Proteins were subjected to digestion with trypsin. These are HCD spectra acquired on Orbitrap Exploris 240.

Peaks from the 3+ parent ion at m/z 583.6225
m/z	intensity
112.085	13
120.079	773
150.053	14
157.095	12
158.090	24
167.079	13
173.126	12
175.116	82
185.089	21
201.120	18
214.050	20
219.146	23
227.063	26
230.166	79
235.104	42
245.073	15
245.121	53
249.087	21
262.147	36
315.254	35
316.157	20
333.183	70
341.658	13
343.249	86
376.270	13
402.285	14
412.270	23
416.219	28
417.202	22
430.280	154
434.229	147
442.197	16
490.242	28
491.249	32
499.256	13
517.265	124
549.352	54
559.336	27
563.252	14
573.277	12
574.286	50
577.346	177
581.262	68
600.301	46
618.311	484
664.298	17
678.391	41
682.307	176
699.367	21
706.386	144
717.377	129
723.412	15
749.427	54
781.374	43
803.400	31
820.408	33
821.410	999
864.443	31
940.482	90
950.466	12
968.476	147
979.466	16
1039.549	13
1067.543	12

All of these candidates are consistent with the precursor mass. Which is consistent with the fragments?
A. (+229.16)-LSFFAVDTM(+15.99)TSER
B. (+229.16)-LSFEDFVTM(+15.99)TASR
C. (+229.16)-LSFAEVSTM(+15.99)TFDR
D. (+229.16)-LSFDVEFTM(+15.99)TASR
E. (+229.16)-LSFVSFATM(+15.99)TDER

(+229.16)-LSFEDFVTM(+15.99)TASR, labeled B. Per candidate, the matched b and y ions number 4 for A, 15 for B, 4 for C, 11 for D and 4 for E.

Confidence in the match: 0.99
Annotation: immonium R-NH3 = 112.085 | immonium F = 120.079 | y1-NH3 = 158.090 | VT-CO internal = 173.126 | y1 = 175.116 | VT internal = 201.120 | ED-H2O internal = 227.063 | tag ion = 230.166 | SF internal = 235.104 | ED internal = 245.073 | y2-NH3 = 245.121 | TM(+15.99) internal = 249.087 | y2 = 262.147 | a1 = 315.254 | y3-NH3 = 316.157 | y3 = 333.183 | y6^2 = 341.658 | b1 = 343.249 | a2 = 402.285 | b2-H2O = 412.270 | y4-H2O = 416.219 | y4-NH3 = 417.202 | b2 = 430.280 | y4 = 434.229 | y5-CH4SO = 517.265 | a3 = 549.352 | b3-H2O = 559.336 | y5-H2O = 563.252 | b3 = 577.346 | y5 = 581.262 | y6-CH4SO = 618.311 | y6-H2O = 664.298 | a4 = 678.391 | y6 = 682.307 | b4 = 706.386 | y7-CH4SO = 717.377 | y7 = 781.374 | b5-H2O = 803.400 | b5 = 821.410 | y8-CH4SO = 864.443 | a6 = 940.482 | b6-H2O = 950.466 | b6 = 968.476 | y9-CH4SO = 979.466 | a7 = 1039.549 | b7 = 1067.543